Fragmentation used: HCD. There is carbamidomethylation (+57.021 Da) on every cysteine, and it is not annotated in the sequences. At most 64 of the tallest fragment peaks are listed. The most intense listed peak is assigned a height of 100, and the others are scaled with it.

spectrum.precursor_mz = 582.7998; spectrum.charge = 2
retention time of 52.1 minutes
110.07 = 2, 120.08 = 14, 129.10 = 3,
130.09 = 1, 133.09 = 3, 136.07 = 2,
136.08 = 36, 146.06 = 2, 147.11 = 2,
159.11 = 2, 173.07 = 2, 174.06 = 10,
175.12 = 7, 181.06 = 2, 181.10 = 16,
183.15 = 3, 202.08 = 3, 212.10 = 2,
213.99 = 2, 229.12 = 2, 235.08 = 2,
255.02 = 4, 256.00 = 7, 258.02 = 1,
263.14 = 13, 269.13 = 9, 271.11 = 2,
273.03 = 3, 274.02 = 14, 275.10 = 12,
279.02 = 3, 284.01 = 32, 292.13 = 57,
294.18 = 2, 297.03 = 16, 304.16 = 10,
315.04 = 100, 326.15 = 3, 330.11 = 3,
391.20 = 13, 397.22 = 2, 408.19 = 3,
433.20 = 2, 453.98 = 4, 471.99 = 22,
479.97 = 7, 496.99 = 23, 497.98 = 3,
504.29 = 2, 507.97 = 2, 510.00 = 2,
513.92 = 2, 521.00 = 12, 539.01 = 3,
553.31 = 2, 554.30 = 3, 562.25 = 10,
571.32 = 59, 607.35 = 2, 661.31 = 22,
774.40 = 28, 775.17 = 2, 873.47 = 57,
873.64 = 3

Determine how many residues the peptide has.
It contains 9 residues.

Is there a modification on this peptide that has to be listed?
No, none to report.

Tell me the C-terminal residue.
Arginine [R].

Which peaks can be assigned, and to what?
136.08 imm(Y); 175.12 y1; 275.10 b2-17; 292.13 b2; 304.16 y2; 391.20 b3; 433.20 y3; 504.29 b4; 562.25 y4; 661.31 y5; 774.40 y6; 873.47 y7

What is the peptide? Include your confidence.
YQVIVEEER
P(correct): 99%

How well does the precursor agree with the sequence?
The error is +2.4 ppm, given a calculated m/z of 582.7984.

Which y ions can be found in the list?
y1, y2, y3, y4, y5, y6 and y7.